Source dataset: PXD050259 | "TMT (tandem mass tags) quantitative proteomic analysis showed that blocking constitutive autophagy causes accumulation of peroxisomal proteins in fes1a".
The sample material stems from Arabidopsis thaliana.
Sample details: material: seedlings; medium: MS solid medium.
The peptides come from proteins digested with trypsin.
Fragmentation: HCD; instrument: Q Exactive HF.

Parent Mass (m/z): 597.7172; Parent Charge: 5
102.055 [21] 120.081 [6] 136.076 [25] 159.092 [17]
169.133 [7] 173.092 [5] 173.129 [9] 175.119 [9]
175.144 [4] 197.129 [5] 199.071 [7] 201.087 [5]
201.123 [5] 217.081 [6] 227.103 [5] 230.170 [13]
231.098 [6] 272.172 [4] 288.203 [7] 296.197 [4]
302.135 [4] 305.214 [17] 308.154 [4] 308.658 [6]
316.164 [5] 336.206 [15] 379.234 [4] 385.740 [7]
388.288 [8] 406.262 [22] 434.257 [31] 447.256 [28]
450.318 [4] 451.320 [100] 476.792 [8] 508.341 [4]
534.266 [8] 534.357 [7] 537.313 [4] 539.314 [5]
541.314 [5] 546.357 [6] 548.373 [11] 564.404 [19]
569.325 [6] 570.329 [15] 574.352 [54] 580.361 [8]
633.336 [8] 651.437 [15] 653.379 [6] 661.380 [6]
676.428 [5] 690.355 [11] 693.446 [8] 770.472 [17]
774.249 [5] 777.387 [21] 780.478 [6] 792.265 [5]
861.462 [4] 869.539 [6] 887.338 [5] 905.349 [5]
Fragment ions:
- y1, 451.320
- y2, 564.404
- y3, 651.437
- y4, 780.478
- b1, 406.262
- b3, 574.352
- b5, 770.472
- b6, 869.539
- a3, 546.357
- internal PVV, 296.197
- internal TEA, 302.135
- E immonium, 102.055
- cleaved tag, 305.214
Best hit: (tmtpro)-TPAPVVTEASSEESGNTATAESIK(tmtpro) (90%)
Calculated mass: 2983.5483 Da; Mass error: +0.4 ppm; Share of listed intensity explained: 40%; Backbone bonds with an ion: 8 of 23; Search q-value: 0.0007; Precursor neutral mass: 2983.550 Da